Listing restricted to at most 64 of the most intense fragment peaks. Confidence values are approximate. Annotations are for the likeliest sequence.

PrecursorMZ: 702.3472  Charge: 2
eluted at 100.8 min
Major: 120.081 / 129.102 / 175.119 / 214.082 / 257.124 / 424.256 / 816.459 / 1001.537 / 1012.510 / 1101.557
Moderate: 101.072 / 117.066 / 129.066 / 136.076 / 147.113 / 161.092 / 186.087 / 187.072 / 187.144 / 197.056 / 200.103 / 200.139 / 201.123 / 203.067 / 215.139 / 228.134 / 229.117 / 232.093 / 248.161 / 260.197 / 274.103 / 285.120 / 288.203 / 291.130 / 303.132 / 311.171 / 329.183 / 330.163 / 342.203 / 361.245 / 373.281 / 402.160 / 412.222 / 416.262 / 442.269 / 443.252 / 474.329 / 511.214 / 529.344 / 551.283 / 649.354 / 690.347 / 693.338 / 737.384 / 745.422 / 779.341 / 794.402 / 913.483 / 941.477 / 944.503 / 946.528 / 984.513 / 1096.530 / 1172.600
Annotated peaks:
- y2 +AA, 161.09
- y7, 690.35
- y11, 1101.56
- y11++, 551.28
- y12 +A, 1172.60
- b2 +(+57.02)-SS, 232.09
- b3 +A, 303.13
- b11, 1096.53
- b2-H2O, 214.08
- b3-H2O, 285.12
- a1, 117.07
- prec-H2O++, 693.34
- internal-PADK, 412.22
- immonium F, 120.08
Putative peptide: (+57.02)-SSAPADKPVEGFAA
Chance of being right: 0.40
Other contenders: none

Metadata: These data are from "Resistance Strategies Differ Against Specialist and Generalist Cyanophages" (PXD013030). Digestion enzyme: trypsin. The fragmentation method was HCD, and the measurements were made on Q Exactive.